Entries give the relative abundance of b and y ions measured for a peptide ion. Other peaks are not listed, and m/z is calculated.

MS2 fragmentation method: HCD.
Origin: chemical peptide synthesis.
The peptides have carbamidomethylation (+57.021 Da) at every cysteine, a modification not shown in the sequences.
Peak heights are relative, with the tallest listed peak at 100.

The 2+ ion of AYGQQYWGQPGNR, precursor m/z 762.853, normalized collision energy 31
175.119 17 y(1)
235.108 18 b(2)
292.129 11 b(3)
420.188 8 b(4)
443.236 100 y(4)
548.246 11 b(5)
571.295 9 y(5)
628.316 64 y(6)
814.395 80 y(7)
977.459 60 y(8)
1105.517 32 y(9)
1290.597 17 y(11)

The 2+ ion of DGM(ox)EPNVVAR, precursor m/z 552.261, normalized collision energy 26
173.056 1 b(2)
175.119 4 y(1)
246.156 13 y(2)
320.091 24 b(3)
328.198 6 y(6)^2+
345.224 16 y(3)
444.293 3 y(4)
449.134 17 b(4)
466.237 10 y(8)^2+
494.748 2 y(9)^2+
558.336 4 y(5)
655.389 100 y(6)
759.298 5 b(7)
784.431 33 y(7)
858.366 2 b(8)

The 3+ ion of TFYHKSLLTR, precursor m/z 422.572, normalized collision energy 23
249.123 13 b(2)
276.167 3 y(2)
339.174 1 b(5)^2+
359.235 3 y(6)^2+
382.690 2 b(6)^2+
389.251 9 y(3)
427.764 17 y(7)^2+
439.232 4 b(7)^2+
495.774 1 b(8)^2+
502.335 4 y(4)
509.296 100 y(8)^2+
582.830 21 y(9)^2+
589.367 9 y(5)
677.341 1 b(5)
717.462 9 y(6)

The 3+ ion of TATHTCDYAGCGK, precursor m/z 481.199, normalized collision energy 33
147.113 15 y(1)
173.092 32 b(2)
204.134 37 y(2)
246.615 4 y(5)^2+
364.165 26 y(3)
394.156 14 b(7)^2+
411.199 9 b(4)
421.186 94 y(4)
492.223 100 y(5)
512.246 6 b(5)
584.729 23 y(10)^2+
635.253 22 y(11)^2+
655.287 31 y(6)
670.772 19 y(12)^2+
672.277 3 b(6)
770.314 20 y(7)
787.304 48 b(7)
930.344 16 y(8)
950.367 9 b(8)
1031.392 29 y(9)

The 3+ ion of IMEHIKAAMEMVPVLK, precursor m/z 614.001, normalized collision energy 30
147.113 41 y(1)
245.132 25 b(2)
260.197 38 y(2)
374.174 4 b(3)
412.228 7 b(7)^2+
447.747 12 b(8)^2+
456.318 100 y(4)
473.759 4 y(8)^2+
511.233 25 b(4)
513.267 9 b(9)^2+
555.386 21 y(5)
577.788 20 b(10)^2+
608.843 7 y(11)^2+
624.317 20 b(5)
643.309 25 b(11)^2+
665.385 7 y(12)^2+
686.427 45 y(6)
692.843 29 b(12)^2+
733.915 29 y(13)^2+
741.369 9 b(13)^2+
790.904 4 b(14)^2+
798.436 55 y(14)^2+
815.470 50 y(7)
823.449 7 b(7)
863.956 39 y(15)^2+
894.487 16 b(8)
946.510 21 y(8)
1017.547 12 y(9)
1025.527 4 b(9)
1088.584 12 y(10)
1154.570 4 b(10)
1216.679 12 y(11)
1285.610 4 b(11)
1384.679 7 b(12)

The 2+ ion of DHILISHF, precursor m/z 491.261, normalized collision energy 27
166.086 44 y(1)
253.093 100 b(2)
303.145 21 y(2)
366.177 42 b(3)
390.177 21 y(3)
408.722 18 b(7)^2+
433.748 18 y(7)^2+
479.261 14 b(4)
503.261 15 y(4)
592.345 7 b(5)
616.345 46 y(5)
679.377 13 b(6)
729.429 44 y(6)
816.436 34 b(7)

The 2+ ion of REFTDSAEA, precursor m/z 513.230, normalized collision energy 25
219.098 10 y(2)
290.135 2 y(3)
368.667 5 b(6)^2+
404.185 6 b(7)^2+
433.219 4 b(3)
468.707 7 b(8)^2+
534.267 4 b(4)
649.294 14 b(5)
736.326 33 b(6)
807.363 100 b(7)
936.406 20 b(8)

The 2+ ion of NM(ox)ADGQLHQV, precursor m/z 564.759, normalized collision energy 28
246.145 9 y(2)
262.086 72 b(2)
333.123 13 b(3)
383.204 30 y(3)
442.190 3 b(8)^2+
448.150 6 b(4)
496.288 16 y(4)
506.219 7 b(9)^2+
507.737 11 y(9)^2+
624.346 4 y(5)
633.230 2 b(6)
681.368 32 y(6)
746.314 3 b(7)
796.395 64 y(7)
867.432 100 y(8)
883.373 3 b(8)